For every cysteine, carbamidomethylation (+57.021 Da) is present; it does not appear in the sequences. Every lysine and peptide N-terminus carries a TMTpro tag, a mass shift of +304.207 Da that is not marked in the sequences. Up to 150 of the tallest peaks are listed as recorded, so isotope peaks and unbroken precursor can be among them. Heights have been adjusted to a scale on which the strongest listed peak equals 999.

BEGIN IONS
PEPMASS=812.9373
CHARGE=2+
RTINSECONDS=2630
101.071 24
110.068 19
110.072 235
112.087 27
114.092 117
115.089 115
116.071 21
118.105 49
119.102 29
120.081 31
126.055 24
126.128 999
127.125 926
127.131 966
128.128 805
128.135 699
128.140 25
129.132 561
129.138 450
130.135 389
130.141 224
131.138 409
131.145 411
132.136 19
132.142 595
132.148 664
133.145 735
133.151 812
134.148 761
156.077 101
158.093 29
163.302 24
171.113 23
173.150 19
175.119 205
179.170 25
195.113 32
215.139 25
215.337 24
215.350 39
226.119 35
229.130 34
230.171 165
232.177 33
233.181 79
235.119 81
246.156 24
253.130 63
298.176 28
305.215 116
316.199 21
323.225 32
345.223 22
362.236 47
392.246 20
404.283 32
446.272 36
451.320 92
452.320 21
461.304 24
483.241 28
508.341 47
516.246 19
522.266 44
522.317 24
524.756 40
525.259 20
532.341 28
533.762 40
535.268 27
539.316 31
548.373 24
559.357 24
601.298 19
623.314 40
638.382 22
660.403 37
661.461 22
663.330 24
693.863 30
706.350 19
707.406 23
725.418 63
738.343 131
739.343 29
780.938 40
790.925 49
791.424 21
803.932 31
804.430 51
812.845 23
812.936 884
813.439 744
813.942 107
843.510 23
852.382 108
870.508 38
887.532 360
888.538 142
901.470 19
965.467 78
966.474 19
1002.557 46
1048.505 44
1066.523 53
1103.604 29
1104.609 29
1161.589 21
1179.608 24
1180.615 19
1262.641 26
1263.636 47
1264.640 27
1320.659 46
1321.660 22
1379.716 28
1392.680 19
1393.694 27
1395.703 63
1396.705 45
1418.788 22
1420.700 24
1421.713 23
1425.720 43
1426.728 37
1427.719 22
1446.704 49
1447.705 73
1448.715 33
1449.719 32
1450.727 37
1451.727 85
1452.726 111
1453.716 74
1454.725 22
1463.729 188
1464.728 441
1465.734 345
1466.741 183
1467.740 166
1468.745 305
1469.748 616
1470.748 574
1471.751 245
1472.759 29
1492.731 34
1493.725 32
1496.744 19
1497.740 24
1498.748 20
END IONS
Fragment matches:
175.119	y1
246.156	y2
345.223	y3
446.272	y4
559.357	y5
660.403	y6
887.532	y8
1002.557	y9
1103.604	y10
1263.636	y11
362.236	b1
522.266	b2
623.314	b3
738.343	b4
852.382	b5
965.467	b6
1066.523	b7
1179.608	b8
1379.716	b10
158.093	y1-NH3
229.130	y2-NH3
870.508	y8-NH3
1048.505	b7-H2O
1161.589	b8-H2O
1262.641	b9-H2O
803.932	precursor-H2O²⁺
804.430	precursor-NH3²⁺
812.936	precursor²⁺
112.087	immonium R-NH3
305.215	cleaved tag
126.128	reporter ion
127.125	reporter ion
127.131	reporter ion
128.128	reporter ion
128.135	reporter ion
128.140	reporter ion
129.132	reporter ion
129.138	reporter ion
130.135	reporter ion
130.141	reporter ion
131.138	reporter ion
131.145	reporter ion
132.136	reporter ion
132.142	reporter ion
132.148	reporter ion
133.145	reporter ion
133.151	reporter ion
134.148	reporter ion
739.343	b4 13C
813.439	precursor²⁺ 13C
813.942	precursor²⁺ 13C2
888.538	y8 13C
966.474	b6 13C
1104.609	y10 13C
1180.615	b8 13C
1264.640	y11 13C
Candidate: GCTDNLTLTVAR, 99%
Chemical formula: C61[13C]7H118N18[15N]2O23S
Share of listed intensity explained: 68%
Bond coverage: 11 of 11
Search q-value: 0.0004
Source protein: PDZ and LIM domain protein 1 (PDLIM1, O00151)
Protein's organism: Homo sapiens
Order taken from the database: none

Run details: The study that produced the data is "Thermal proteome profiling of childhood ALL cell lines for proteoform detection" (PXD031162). The sample originates from Homo sapiens. Sample details: material: cells; health: childhood B cell precursor acute lymphoblastic leukemia; extract: soluble protein after heat treatment; fraction: 55. Proteolysis was carried out with trypsin. The instrument in this experiment was Q Exactive HF; ions were fragmented by HCD.